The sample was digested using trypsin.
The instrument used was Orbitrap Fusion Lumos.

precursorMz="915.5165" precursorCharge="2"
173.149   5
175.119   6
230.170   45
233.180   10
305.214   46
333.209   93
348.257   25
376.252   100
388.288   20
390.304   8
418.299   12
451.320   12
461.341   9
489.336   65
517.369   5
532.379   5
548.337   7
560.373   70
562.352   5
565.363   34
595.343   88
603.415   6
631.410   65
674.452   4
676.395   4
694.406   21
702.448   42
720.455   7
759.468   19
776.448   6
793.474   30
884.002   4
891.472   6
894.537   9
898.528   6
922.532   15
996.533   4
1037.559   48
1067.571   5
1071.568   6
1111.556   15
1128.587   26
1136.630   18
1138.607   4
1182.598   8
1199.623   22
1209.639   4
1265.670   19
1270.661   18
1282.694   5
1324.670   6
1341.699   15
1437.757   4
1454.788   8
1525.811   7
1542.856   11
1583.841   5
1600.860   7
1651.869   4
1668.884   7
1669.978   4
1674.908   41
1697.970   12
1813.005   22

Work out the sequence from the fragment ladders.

The precursor ion at m/z 915.5165 carries charge 2+, so its neutral mass is 1829.018 Da.

y series, C-terminal end first, starting from the mass of water plus a proton (19.018):
y2 565.363: +546.345 = a gap that could be K(+304.21) + N
y3 694.406: +129.043 = E
y4 793.474: +99.068 = V
y6 1071.568: +278.094 = a gap that could be D + Y, or F + M, or M + M(+15.99)
y7 1128.587: +57.019 = G
y8 1199.623: +71.036 = A
y9 1270.661: +71.038 = A
y10 1341.699: +71.038 = A
y11 1454.788: +113.089 = L/I
Subtracting the last y ion from MH+: 375.24 = A with the terminal +304.21

With a proton (1.007) as the starting point, the b ladder from the N-terminus reads:
b1 376.252: +375.245 = A with the terminal +304.21
b2 489.336: +113.084 = L/I
b3 560.373: +71.037 = A
b4 631.410: +71.037 = A
b5 702.448: +71.038 = A
b6 759.468: +57.020 = G
b7 922.532: +163.064 = Y
b8 1037.559: +115.027 = D
b9 1136.630: +99.071 = V
b10 1265.670: +129.040 = E
b11 1697.970: +432.300 = K(+304.21)
Delta (MH+ - H2O - last b): 114.05 = N

The matched sequence, (tmtpro)-ALAAAGYDVEK(tmtpro)N, has a theoretical mass of 1829.018 Da. The mass differences alone cannot distinguish L from I.

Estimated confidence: 0.99
Identified fragments: 305.214 whole tag, 348.257 a1, 376.252 b1, 461.341 a2, 489.336 b2, 532.379 a3, 548.337 y2-NH3, 560.373 b3, 562.352 int(EK(tmtpro)), 565.363 y2, 603.415 a4, 631.410 b4, 674.452 a5, 676.395 y3-H2O, 694.406 y3, 702.448 b5, 759.468 b6, 776.448 y4-NH3, 793.474 y4, 891.472 y5-NH3, 894.537 a7, 922.532 b7, 1037.559 b8, 1071.568 y6, 1111.556 y7-NH3, 1128.587 y7, 1136.630 b9, 1182.598 y8-NH3, 1199.623 y8, 1265.670 b10, 1270.661 y9, 1324.670 y10-NH3, 1341.699 y10, 1437.757 y11-NH3, 1454.788 y11, 1669.978 a11, 1697.970 b11